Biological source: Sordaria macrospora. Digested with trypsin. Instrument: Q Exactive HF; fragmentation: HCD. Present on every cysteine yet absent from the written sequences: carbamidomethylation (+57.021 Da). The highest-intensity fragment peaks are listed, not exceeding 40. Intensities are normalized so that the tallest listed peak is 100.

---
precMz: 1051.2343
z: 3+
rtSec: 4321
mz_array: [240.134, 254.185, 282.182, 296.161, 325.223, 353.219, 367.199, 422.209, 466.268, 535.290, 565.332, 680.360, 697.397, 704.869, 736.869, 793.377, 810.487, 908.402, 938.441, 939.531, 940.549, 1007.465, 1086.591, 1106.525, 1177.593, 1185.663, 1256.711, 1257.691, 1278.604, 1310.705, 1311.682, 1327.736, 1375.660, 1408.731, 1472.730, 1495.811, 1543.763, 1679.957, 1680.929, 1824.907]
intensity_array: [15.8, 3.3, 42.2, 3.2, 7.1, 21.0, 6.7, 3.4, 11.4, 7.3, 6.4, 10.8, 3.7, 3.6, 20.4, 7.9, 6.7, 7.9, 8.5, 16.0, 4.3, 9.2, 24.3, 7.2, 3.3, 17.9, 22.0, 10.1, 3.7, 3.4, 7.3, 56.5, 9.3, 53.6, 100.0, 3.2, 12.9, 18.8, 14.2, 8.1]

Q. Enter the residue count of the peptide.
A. Residue count: 30.

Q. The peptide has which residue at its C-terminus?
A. K (lysine).

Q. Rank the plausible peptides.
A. KLVGNNALEFVAAPALAPPTAVVDEELM[Oxidation]QK
Assignment confidence: 99%

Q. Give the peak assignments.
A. 422.209 y3 | 535.290 y4 | 793.377 y6 | 908.402 y7 | 1007.465 y8 | 1106.525 y9 | 1177.593 y10 | 1278.604 y11 | 1375.660 y12 | 1472.730 y13 | 736.869 y13 2+ | 1543.763 y14 | 1824.907 y17 | 697.397 b7 | 810.487 b8 | 939.531 b9 | 1086.591 b10 | 1185.663 b11 | 1256.711 b12 | 1327.736 b13 | 1495.811 b15 | 1679.957 b17 | 1408.731 y13-CH4SO | 704.869 y13-CH4SO 2+ | 1311.682 y25-H2O 2+ | 680.360 b7-NH3 | 1310.705 b13-NH3 | 240.134 internal-AAP | 282.182 internal-PAL | 296.161 internal-PPT | 353.219 internal-APAL | 367.199 internal-APPT | 466.268 internal-PPTAV | 565.332 internal-PPTAVV